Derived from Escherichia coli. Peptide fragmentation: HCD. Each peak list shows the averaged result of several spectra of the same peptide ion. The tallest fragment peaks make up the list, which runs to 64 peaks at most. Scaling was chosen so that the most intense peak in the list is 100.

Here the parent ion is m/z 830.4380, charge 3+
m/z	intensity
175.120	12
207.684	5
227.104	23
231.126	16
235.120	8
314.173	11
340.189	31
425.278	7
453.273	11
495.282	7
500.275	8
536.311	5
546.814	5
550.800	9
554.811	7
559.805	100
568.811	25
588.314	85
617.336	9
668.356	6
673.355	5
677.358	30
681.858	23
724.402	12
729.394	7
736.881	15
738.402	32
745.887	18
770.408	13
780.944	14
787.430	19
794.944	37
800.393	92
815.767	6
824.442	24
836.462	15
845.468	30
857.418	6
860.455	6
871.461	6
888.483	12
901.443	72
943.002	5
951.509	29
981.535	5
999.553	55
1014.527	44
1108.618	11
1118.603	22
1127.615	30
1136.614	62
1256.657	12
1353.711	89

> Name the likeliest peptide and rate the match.
ELRELETKHPELITPDSPTQR [0.99]

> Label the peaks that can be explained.
b9-H2O(2+) = 559.805, y7 = 800.393, y12 = 1353.711, y5 = 588.314, y8 = 901.443, b9 = 1136.614, b8 = 999.553, y9 = 1014.527, b13(2+) = 794.944, b12(2+) = 738.402, internal PEL = 340.189, y10 = 1127.615, b14(2+) = 845.468, y12(2+) = 677.358, b16(2+) = 951.509, b9(2+) = 568.811, prec-H2O(3+) = 824.442, internal PE = 227.104, b11(2+) = 681.858, b9-H2O = 1118.603, y20(3+) = 787.430, y13(2+) = 745.887, b14-H2O(2+) = 836.462, y13-H2O(2+) = 736.881, b6 = 770.408, y11 = 1256.657, y1 = 175.120, internal PELI = 453.273, a9 = 1108.618, b10(2+) = 617.336, internal HP = 235.120, b12-H2O(2+) = 729.394, internal LITP = 425.278, y15(2+) = 860.455, y12-H2O(2+) = 668.356, b7 = 871.461, b16-NH3(2+) = 943.002